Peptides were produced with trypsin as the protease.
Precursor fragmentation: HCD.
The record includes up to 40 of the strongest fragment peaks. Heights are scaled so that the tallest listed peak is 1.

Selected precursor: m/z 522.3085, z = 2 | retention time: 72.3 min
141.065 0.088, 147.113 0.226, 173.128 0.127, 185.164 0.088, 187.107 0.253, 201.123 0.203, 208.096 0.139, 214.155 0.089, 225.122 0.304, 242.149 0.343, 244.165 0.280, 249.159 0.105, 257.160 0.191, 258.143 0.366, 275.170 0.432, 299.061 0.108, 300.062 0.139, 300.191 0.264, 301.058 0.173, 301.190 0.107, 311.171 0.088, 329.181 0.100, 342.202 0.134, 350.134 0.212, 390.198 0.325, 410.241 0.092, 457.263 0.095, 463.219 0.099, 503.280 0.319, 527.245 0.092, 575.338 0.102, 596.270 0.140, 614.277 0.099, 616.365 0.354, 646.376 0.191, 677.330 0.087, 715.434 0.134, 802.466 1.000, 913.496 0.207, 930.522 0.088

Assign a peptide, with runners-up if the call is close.
- IQSVLLDQK [confident, 99%]

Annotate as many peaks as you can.
m/z 147.113: y_1
m/z 187.107: internal SV
m/z 214.155: a_2
m/z 225.122: b_2-17
m/z 242.149: b_2
m/z 257.160: y_2-18
m/z 258.143: y_2-17
m/z 275.170: y_2
m/z 300.191: internal SVL
m/z 301.190: a_3
m/z 311.171: b_3-18
m/z 329.181: b_3
m/z 342.202: internal LLD
m/z 390.198: y_3
m/z 410.241: b_4-18
m/z 503.280: y_4
m/z 616.365: y_5
m/z 715.434: y_6
m/z 802.466: y_7
m/z 913.496: y_8-17
m/z 930.522: y_8

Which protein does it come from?
Cytochrome c oxidase accessory protein CcoG (B9G79_06240, A0A1Z3N6T7, Bdellovibrio bacteriovorus), residues 224 to 232.